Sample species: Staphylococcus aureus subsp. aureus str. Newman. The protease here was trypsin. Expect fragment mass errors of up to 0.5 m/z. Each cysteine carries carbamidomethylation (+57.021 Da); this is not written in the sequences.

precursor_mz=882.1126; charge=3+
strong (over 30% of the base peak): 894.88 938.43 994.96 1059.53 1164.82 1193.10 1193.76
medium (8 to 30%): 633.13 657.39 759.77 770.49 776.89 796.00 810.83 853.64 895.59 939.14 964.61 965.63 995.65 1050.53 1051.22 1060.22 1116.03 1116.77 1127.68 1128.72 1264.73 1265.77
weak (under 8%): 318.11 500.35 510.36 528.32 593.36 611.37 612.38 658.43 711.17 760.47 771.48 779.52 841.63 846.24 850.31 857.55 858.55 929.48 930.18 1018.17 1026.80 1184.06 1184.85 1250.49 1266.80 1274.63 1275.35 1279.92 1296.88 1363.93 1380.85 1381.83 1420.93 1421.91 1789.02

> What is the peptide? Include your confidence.
PYGPIEISPAAQGVHYGQSVFEGLK
Match confidence: 0.90
Could also be: none in contention

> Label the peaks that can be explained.
* 938.43 = y18++
* 994.96 = y19++
* 1193.10 = b23++ or y23++
* 1164.82 = b22++
* 1059.53 = y20++
* 894.88 = y17++
* 964.61 = y9
* 1127.68 = y10
* 965.63 = y9 iso1
* 1264.73 = y11
* 1128.72 = y10 iso1
* 770.49 = b7
* 1116.03 = y21++
* 776.89 = y22+++
* 759.77 = b15++
* 810.83 = y15++
* 657.39 = b6
* 1420.93 = y13
* 771.48 = b7 iso1
* 593.36 = y5
* 528.32 = b5
* 1421.91 = y13 iso1
* 711.17 = y13++
* 1380.85 = b14
* 857.55 = b8
* 846.24 = y16++
* 658.43 = b6 iso1
* 500.35 = a5
* 1026.80 = b20++
* 779.52 = y7
* 1381.83 = b14 iso1
* 318.11 = b3
* 1363.93 = y12
* 510.36 = b5-H2O

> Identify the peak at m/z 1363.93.
The signal at m/z 1363.93 corresponds to y12, namely the last 12 residues (VHYGQSVFEGLK), charge 1+.

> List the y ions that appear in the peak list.
y5, y7, y9, y10, y11, y12, y13, y15, y16, y17, y18, y19, y20, y21 and y22.

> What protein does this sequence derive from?
Probable branched-chain-amino-acid aminotransferase (ilvE, P63512), residues 50 to 74.